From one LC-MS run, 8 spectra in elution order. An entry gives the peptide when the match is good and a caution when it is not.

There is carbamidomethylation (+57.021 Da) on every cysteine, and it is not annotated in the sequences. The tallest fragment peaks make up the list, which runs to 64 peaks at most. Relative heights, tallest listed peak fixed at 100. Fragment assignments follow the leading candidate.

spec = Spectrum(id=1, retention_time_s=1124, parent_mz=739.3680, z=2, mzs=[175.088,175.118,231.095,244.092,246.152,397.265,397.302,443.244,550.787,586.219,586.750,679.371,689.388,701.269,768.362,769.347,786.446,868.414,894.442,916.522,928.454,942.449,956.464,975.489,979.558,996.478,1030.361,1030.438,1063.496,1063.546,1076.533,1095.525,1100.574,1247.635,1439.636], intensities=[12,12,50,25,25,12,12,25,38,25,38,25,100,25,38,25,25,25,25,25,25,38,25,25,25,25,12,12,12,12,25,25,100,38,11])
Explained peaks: 175.118 y1, 246.152 y2, 689.388 y7, 1100.574 y11, 550.787 y11++, 1247.635 y12, 231.095 b2, 701.269 b6-NH3
Match: TEFPENAGSSLVAR
Match confidence: 90%
Modifications: none
Elemental formula: C63H100N18O23
Precursor mass error: +0.4 ppm

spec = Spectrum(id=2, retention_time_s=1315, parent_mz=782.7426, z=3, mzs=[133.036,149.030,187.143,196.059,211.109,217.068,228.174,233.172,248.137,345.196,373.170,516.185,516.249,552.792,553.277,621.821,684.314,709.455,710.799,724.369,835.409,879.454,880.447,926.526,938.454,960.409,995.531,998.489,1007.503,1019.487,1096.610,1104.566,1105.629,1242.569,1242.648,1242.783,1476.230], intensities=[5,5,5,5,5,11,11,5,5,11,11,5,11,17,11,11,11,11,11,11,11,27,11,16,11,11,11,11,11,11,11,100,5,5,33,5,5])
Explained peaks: 879.454 y7, 1007.503 y9, 1104.566 y10, 552.792 y10++, 228.174 b2, 709.455 b7, 926.526 b9, 1242.648 b12, 621.821 b12++, 995.531 b10-H2O
Match: VKPTALVGCSTQPGAFTEEVVR
Match confidence: 90%
Modifications: only the fixed ones
Elemental formula: C102H168N28O33S
Precursor mass error: +0.4 ppm

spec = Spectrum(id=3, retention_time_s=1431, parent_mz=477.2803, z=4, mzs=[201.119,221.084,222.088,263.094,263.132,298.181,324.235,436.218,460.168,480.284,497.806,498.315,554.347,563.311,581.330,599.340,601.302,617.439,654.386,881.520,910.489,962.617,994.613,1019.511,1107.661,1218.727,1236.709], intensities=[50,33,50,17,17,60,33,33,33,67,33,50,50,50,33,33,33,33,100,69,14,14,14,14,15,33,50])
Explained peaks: 654.386 y5, 881.520 y7, 994.613 y8, 497.806 y8++, 554.347 y9++, 1236.709 y10, 298.181 b3, 599.340 b6, 1218.727 y10-H2O, 480.284 b5-H2O, 581.330 b6-H2O
Match: SPILSTAELINIKHIEK
Match confidence: 90%
Modifications: none
Elemental formula: C86H148N22O26
Precursor mass error: -0.7 ppm

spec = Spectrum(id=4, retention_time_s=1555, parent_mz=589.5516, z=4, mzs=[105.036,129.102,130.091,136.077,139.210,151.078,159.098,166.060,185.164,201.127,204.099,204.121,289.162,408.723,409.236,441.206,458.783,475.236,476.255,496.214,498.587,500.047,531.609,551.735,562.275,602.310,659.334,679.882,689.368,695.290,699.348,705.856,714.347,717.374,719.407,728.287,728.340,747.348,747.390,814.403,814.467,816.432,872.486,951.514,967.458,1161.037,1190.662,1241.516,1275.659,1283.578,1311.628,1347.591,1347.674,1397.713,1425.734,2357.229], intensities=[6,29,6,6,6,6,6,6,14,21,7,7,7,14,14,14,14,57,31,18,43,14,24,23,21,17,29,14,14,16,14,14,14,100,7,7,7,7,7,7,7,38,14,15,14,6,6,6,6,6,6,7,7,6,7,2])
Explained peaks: 289.162 y2, 475.236 y3, 717.374 y5, 816.432 y6, 408.723 y6++, 695.290 b6, 699.348 y5-H2O, 201.127 a2
Match: EVHEAEERGKNFLVELWNR
Match confidence: 90%
Modifications: none
Elemental formula: C104H159N31O32
Precursor mass error: +0.2 ppm

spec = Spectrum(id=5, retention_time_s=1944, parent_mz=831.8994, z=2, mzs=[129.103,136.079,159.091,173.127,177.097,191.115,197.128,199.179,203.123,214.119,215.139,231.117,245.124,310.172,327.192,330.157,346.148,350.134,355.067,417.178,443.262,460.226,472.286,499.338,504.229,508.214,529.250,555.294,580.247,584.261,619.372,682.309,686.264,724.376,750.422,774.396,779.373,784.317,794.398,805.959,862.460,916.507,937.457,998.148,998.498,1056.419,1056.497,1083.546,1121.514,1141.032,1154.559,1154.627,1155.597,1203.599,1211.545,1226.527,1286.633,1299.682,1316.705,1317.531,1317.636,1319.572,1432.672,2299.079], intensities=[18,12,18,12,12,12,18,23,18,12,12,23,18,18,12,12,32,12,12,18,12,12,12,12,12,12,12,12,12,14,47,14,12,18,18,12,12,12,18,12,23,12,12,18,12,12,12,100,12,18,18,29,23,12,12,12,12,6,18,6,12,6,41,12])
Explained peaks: 310.172 y2, 619.372 y5, 750.422 y6, 1083.546 y9, 1317.636 y11, 1432.672 y12, 231.117 b2, 346.148 b3, 580.247 b5, 784.317 b7, 129.103 y1-H2O, 203.123 a2, 350.134 internal-DYA
Match: MVDYAGFEMPVLYK
Match confidence: 90%
Modifications: none
Elemental formula: C78H115N15O21S2
Precursor mass error: +0.5 ppm

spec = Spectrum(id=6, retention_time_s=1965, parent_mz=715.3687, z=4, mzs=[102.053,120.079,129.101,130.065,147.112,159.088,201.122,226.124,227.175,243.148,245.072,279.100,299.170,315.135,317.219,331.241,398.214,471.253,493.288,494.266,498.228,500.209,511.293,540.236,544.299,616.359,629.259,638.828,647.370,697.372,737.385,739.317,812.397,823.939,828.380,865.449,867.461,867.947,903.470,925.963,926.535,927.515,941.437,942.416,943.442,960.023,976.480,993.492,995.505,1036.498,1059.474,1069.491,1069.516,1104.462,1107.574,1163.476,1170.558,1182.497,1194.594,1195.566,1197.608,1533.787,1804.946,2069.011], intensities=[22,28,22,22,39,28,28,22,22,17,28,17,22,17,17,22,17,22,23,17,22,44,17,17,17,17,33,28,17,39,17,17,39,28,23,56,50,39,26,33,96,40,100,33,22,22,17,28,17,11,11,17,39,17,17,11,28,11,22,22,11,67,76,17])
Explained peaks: 147.112 y1, 926.535 y9, 1533.787 y14, 823.939 y15++, 867.461 y16++, 1804.946 y17, 511.293 b5, 697.372 b6, 812.397 b7, 941.437 b8, 129.101 y1-H2O, 201.122 y2-NH3, 494.266 b5-NH3, 1036.498 b9-H2O, 1194.594 b11-H2O, 1195.566 b11-NH3, 629.259 internal-PTWDE
Match: QLAPTWDELASIYDSNKPDANVVIAK
Match confidence: 90%
Modifications: none
Elemental formula: C128H200N32O42
Precursor mass error: -1.4 ppm

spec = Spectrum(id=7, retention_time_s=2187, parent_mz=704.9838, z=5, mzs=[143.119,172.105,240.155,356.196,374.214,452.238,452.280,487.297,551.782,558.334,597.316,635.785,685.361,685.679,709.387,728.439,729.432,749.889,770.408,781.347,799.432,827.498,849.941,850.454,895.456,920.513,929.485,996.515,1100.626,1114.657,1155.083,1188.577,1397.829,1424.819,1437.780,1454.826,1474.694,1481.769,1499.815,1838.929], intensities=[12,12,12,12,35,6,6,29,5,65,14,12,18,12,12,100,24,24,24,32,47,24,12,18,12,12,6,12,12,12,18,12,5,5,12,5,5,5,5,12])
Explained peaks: 374.214 y3, 487.297 y4, 558.334 y5, 728.439 y7, 827.498 y8, 1454.826 y15, 551.782 b10++, 685.361 b13++, 749.889 b14++, 799.432 b15++, 849.941 b16++, 1155.083 b23++, 770.408 b23+++, 1437.780 y15-NH3, 1838.929 b18-H2O
Match: TPGHPERLDVPGIEVTTGPLGQGISNAVGLALAQR
Match confidence: 90%
Modifications: none
Elemental formula: C153H254N46O49
Precursor mass error: +0.8 ppm

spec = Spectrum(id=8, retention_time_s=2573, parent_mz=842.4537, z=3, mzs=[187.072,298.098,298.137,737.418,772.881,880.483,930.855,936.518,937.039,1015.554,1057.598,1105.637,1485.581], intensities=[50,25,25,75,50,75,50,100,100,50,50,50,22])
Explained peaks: 1015.554 y8, 936.518 y16++, 1105.637 y19++, 737.418 y19+++, 187.072 b2, 880.483 b8, 298.098 b3-H2O
Match: ADEPLQLITSVTEIELENLKNR
Match confidence: 60%

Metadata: The sample: organism: Schwanniomyces etchellsii; strain: CECT 11406; material: yeast cells. Protease used: trypsin. Measured on TripleTOF 6600+.